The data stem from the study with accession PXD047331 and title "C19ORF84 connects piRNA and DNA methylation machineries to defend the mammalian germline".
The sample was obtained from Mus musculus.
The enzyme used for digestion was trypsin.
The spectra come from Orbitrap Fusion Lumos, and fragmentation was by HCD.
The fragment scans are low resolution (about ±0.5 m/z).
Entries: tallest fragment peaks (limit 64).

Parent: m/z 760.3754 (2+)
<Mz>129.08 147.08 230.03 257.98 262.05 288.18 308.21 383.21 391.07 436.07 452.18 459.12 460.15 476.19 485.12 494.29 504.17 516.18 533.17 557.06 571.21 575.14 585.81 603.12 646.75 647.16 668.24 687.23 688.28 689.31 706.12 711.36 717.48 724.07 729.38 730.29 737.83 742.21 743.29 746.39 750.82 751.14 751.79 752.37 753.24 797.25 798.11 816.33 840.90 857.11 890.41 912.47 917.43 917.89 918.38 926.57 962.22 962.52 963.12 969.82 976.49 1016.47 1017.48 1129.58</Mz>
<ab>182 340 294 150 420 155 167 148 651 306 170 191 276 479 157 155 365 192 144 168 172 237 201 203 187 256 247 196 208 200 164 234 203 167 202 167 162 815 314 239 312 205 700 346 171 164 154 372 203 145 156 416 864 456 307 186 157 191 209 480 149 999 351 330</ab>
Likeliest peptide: M(ox)NEIVTQIDAQNK
Confidence in the match: 99%
PTMs: oxidation on M1
Molecular formula: C62H106N18O24S
Mass error: +0.9 ppm
Share of listed intensity explained: 41%
Bonds covered: 9 of 12
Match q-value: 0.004
Protein match: AP-3 complex subunit sigma-1 (Ap3s1, Q9DCR2)
Species: Mus musculus
Precursor neutral mass: 1518.736 Da
Specificity: one end was not made by the enzyme
Order not fixed by the main ion series: M1-N2, A10-N12
Fragment annotation:
y1-18: 129.08
y1: 147.08
b2: 262.05
b3: 391.07
y8^2: 459.12
y4: 460.15
a4: 476.19
b4: 504.17
y5: 575.14
b5: 603.12
b6-17: 687.23
y6: 688.28
prec-18^2: 751.79
y7: 816.33
y8: 917.43
y9: 1016.47
y9 13C: 1017.48
y10: 1129.58